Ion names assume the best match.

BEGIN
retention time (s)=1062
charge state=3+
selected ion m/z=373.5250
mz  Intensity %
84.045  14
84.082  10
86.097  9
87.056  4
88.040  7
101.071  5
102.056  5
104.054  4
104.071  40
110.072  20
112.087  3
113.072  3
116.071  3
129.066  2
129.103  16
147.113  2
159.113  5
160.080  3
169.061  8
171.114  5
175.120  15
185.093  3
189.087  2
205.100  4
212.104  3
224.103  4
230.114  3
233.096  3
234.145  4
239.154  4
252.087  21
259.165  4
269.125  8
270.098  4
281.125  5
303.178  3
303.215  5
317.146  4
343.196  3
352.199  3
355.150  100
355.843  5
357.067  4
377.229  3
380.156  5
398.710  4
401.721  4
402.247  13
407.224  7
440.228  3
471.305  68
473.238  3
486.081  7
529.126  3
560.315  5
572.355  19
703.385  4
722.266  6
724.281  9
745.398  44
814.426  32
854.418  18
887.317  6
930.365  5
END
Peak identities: 175.120 is y1; 303.215 is y2; 471.305 is y4; 572.355 is y5; 703.385 is y6; 352.199 is y6^2; 343.196 is y6-H2O^2; 814.426 is y7-NH3; 407.224 is y7-H2O^2; 169.061 is b2-H2O; 102.056 is a1; 84.045 is E-H2O immonium; 84.082 is K-NH3 immonium; 101.071 is Q immonium; 104.054 is M immonium; 112.087 is R-NH3 immonium
Proposed peptide: EGTQMTPAKR (confidence 95%)
PTMs: none
Chemical formula: C45H79N15O16S
Calculated mass: 1117.5550 Da
Precursor error: -1.6 ppm
Explained intensity: 32%
Backbone bonds with an ion: 5 of 9
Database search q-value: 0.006
Neutral mass: 1117.553 Da

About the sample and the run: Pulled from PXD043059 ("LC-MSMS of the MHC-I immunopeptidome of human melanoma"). Source organism: Homo sapiens. Experimental condition: extract: MHC class I immunoprecipitated peptides. Digestion protocol: none (no protease). Data acquired on orbitrap.